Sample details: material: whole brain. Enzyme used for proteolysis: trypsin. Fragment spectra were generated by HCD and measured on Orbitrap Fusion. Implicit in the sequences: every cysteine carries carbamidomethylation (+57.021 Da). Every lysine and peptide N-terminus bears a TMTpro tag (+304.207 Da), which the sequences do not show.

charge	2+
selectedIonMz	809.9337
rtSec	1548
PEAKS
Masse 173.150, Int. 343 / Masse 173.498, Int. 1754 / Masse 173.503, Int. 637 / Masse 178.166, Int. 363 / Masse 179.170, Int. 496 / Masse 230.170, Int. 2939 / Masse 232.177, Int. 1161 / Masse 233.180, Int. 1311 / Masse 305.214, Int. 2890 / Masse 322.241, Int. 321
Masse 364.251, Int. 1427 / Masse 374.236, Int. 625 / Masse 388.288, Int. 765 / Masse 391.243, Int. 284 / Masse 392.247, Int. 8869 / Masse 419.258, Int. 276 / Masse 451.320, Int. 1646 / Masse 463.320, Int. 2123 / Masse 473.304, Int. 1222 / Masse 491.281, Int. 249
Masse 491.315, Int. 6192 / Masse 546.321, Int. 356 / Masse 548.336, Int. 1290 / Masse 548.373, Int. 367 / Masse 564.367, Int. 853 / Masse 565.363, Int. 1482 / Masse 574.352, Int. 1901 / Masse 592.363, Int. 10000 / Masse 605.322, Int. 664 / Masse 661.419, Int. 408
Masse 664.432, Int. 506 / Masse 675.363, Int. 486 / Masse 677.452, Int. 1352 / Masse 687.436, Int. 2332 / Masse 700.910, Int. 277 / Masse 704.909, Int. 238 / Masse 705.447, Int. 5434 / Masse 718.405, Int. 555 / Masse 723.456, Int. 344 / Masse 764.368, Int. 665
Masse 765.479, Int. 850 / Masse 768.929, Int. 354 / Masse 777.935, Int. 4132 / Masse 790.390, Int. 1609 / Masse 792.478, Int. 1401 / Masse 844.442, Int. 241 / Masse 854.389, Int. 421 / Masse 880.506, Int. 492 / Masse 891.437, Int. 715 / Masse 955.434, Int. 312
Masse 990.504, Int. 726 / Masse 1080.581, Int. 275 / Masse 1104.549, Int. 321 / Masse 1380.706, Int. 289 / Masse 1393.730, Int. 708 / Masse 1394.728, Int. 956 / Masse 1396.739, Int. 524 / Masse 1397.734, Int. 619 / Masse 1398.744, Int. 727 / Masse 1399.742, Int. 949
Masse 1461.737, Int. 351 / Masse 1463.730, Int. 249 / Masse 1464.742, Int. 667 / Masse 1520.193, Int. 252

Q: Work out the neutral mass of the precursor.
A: In daltons, 1617.853, from (m/z − 1.00728) × 2.

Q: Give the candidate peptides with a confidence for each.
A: {"SM[Oxidation]AEDTVNK": 0.99}

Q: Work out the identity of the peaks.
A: 305.214 cleaved tag, 364.251 a1, 374.236 y4-H2O²⁺, 392.247 b1, 451.320 y1, 546.321 b3-CH4SO, 548.336 y2-NH3, 565.363 y2, 664.432 y3, 675.363 b4-CH4SO, 765.479 y4, 777.935 parent-CH4SO²⁺, 790.390 b5-CH4SO, 854.389 b5, 880.506 y5, 891.437 b6-CH4SO, 955.434 b6, 990.504 b7-CH4SO, 1080.581 y7, 1104.549 b8-CH4SO

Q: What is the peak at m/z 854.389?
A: The ion observed at m/z 854.389 is b5. It represents the first 5 residues (SMAED), charge 1+.

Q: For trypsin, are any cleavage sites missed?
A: Zero missed sites.

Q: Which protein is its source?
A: Glycerol-3-phosphate dehydrogenase, mitochondrial (Gpd2, P35571), residues 442 to 450.

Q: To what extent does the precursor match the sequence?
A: Compared with the calculated m/z (809.9337), the error amounts to 0.0 ppm.